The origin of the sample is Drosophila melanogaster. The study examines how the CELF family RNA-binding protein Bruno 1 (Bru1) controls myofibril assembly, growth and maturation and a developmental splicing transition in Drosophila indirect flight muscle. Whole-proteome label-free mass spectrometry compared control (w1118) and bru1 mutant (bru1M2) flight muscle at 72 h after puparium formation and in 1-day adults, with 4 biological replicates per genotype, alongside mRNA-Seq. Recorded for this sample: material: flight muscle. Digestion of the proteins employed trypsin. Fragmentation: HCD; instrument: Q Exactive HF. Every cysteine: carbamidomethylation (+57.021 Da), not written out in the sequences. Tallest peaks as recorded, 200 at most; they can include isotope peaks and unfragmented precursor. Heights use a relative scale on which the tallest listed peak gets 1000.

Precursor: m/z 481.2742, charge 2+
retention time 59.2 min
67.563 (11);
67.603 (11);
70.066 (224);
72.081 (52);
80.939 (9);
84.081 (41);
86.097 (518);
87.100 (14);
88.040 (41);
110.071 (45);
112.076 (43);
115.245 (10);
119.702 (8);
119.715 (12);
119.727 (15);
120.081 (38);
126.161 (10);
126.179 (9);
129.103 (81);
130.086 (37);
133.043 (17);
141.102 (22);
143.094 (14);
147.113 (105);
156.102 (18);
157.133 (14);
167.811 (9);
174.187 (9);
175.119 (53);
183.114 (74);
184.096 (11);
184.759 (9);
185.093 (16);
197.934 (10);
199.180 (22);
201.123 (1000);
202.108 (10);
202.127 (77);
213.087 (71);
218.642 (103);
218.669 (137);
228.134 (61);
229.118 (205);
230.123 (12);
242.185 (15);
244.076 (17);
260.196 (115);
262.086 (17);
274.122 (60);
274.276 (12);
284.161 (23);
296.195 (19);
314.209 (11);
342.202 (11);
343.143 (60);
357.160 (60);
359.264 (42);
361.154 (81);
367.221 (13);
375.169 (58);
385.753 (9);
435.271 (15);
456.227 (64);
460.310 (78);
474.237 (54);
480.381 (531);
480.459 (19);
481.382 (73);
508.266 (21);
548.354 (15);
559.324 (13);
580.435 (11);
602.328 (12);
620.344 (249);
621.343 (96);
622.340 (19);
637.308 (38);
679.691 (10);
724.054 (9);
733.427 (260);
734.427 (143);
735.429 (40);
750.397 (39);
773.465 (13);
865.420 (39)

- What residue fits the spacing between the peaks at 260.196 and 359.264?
  Measured gap 99.068 versus residue mass 99.068: a match to valine (V).

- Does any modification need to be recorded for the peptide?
  Modifications to report: none.

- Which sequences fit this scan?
  DLLCTVLK
ID confidence: near certain

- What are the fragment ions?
  147.113 → y1
260.196 → y2
359.264 → y3
460.310 → y4
620.344 → y5
733.427 → y6
367.221 → y6(2+)
229.118 → b2
342.202 → b3
129.103 → y1-H2O
130.086 → y1-NH3
242.185 → y2-H2O
602.328 → y5-H2O
88.040 → a1
201.123 → a2
314.209 → a3
244.076 → int. CT-H2O
262.086 → int. CT
274.122 → int. LC
343.143 → int. CTV-H2O
357.160 → int. LCT-H2O
361.154 → int. CTV
375.169 → int. LCT
474.237 → int. LCTV
72.081 → immonium V
84.081 → immonium K-NH3
86.097 → immonium L/I
133.043 → immonium C(cam)
87.100 → immonium L/I isotope
202.127 → a2 isotope
230.123 → b2 isotope
621.343 → y5 isotope
734.427 → y6 isotope
735.429 → y6 2nd isotope

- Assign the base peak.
  Peak at m/z 201.123, assigned a2: the first 2 residues (DL), charge 1+, minus CO.

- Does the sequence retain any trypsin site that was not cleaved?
  No site was missed.

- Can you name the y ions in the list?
  y1, y2, y3, y4, y5 and y6.

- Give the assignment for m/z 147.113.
  m/z 147.113 corresponds to y1, i.e. the last residue (K), charge 1+.